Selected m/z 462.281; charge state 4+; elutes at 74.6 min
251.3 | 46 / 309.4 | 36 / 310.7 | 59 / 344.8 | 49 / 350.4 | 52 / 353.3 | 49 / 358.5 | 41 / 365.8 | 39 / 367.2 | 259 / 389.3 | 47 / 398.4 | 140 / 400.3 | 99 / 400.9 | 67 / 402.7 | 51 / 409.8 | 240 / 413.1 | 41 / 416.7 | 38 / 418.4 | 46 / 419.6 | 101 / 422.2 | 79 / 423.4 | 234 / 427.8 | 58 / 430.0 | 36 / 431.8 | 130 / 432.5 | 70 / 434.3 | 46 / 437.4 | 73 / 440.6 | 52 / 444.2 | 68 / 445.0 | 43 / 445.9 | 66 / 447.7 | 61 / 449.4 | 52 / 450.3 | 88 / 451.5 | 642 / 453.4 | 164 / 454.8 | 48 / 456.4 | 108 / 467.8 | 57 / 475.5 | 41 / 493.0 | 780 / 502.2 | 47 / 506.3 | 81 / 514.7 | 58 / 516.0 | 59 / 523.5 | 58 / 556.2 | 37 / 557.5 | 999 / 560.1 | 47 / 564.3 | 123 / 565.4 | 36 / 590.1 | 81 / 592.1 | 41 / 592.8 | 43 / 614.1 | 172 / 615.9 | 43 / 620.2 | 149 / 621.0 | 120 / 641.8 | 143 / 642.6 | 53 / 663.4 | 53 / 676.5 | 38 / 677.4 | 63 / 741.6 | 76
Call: [+304.2071]-GSGNLEAIHVIK[+304.2071]
Assignment confidence: 99%
Calculated monoisotopic mass: 1845.0969 Da
Share of listed intensity explained: 51%
Protein match: T-complex protein 1 subunit beta (Cct2, P80314)
Neutral mass: 1845.095 Da
Order not fixed by the main ion series: G1-S2, A7-H9
Fragment ions:
y1: 451.5
y2: 564.3
y3: 663.4
y6++: 493.0
y7++: 557.5
y8++: 614.1
y8+++: 409.8
b2: 449.4
b3: 506.3
b4: 620.2
b6++: 431.8
b10++: 641.8
y2 isotope: 565.4

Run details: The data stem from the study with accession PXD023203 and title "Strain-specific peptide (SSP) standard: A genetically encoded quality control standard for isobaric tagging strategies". Organism: Mus musculus. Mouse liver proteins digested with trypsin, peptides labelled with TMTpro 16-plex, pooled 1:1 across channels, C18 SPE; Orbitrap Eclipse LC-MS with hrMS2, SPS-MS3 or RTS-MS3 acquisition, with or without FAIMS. Conditions of this sample: material: liver; mixed channels: liver from 8 mouse strains (129S1/SvImJ, A/J, C57BL/6J, CAST/EiJ, NOD/ShiLtJ, NZO/HlLtJ, PWK/PhJ, WSB/EiJ). Enzymatic digestion was performed using trypsin. The spectra come from Orbitrap Eclipse, and fragmentation was by CID. Fragment masses are of low resolution, good to about 0.5 m/z.